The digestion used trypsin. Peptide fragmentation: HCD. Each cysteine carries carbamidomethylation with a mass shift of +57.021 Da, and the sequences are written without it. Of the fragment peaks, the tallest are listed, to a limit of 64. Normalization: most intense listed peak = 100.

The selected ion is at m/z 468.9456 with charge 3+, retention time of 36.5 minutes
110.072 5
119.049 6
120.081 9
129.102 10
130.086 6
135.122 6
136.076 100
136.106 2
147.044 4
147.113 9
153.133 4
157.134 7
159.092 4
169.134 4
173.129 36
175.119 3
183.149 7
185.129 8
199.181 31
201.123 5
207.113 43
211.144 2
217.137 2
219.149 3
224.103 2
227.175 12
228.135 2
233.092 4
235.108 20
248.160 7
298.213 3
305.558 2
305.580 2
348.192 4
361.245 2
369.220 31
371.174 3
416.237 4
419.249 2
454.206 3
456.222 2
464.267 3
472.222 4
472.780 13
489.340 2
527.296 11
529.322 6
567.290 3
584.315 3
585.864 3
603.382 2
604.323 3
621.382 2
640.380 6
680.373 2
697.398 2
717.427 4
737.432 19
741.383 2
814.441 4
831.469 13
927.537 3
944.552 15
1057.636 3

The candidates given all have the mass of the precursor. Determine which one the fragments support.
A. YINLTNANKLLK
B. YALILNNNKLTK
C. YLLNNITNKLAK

Select B (YALILNNNKLTK).

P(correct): 99%
Fragment annotation: 129.102 y1-H2O; 130.086 y1-NH3; 136.076 immonium Y; 147.113 y1; 157.134 int(AL-CO); 185.129 int(AL); 199.181 int(LI-CO); 207.113 a2; 227.175 int(LI); 228.135 int(LN); 235.108 b2; 248.160 y2; 298.213 int(ALI); 348.192 b3; 361.245 y3; 416.237 y7++; 456.222 int(LNNN); 464.267 y8-NH3++; 472.780 y8++; 489.340 y4; 529.322 y9++; 585.864 y10++; 603.382 y5; 621.382 y11++; 717.427 y6; 814.441 y7-NH3; 831.469 y7; 944.552 y8; 1057.636 y9